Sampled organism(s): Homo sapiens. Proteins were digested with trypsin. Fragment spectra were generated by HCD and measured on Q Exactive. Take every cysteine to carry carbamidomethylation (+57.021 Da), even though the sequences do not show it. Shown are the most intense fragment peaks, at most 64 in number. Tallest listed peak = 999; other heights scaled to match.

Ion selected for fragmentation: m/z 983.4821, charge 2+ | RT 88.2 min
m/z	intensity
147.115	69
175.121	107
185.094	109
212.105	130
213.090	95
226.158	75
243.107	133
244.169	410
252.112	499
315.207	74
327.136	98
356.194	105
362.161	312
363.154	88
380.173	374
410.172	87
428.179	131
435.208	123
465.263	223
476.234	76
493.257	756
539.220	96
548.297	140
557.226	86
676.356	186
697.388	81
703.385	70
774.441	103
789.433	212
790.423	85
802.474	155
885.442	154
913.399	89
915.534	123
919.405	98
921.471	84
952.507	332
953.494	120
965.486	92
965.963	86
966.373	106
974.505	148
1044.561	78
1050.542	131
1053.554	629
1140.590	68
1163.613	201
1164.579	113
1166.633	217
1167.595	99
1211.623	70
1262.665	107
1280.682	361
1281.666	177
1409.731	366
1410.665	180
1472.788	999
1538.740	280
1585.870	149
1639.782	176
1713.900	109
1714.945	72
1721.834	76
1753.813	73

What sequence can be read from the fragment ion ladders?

The precursor sits at m/z 983.4821 with charge 2+, so the neutral mass is 1964.950 Da.

y-ion ladder, read starting at the C-terminus, from H2O plus a proton (19.018):
y1 175.121: +156.103 = R
y3 435.208: +260.087 = possibly E + M
y4 548.297: +113.089 = L/I
y5 676.356: +128.059 = Q
y6 789.433: +113.077 = L/I
y7 952.507: +163.074 = Y
y8 1053.554: +101.047 = T
y9 1166.633: +113.079 = L/I
y10 1280.682: +114.049 = N
y11 1409.731: +129.049 = E
Subtracting the last y ion from MH+: 556.23 = a gap, not read here

b series, read from the N-terminus, starting from a proton (1.007):
b2 213.090: +212.083 = possibly D + P
b3 327.136: +114.046 = N
b4 428.179: +101.043 = T
b5 557.226: +129.047 = E
b ion 913.399: +356.173 = a gap, not read here

Together the steps give [212.083]NTEENLTYLQL[260.087]R, with each open stretch written as its mass. Mass does not tell L from I, so L stands for either.

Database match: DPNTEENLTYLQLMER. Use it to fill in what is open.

The gap of 212.083 is DP, calculated 212.080.
The gap of 260.087 is ME, calculated 260.083.
Whole peptide: calculated 1964.915 Da, measured 1964.950.

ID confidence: 0.99
Ion assignments:
y1	175.12
a2	185.09
b2	213.09
b3	327.14
b4-H2O	410.17
b4	428.18
y3	435.21
b5-H2O	539.22
y4	548.30
b5	557.23
y5	676.36
y6	789.43
b8	913.40
y7	952.51
y8	1053.55
y9	1166.63
y10-H2O	1262.67
y10	1280.68
y11	1409.73
y12	1538.74
y13	1639.78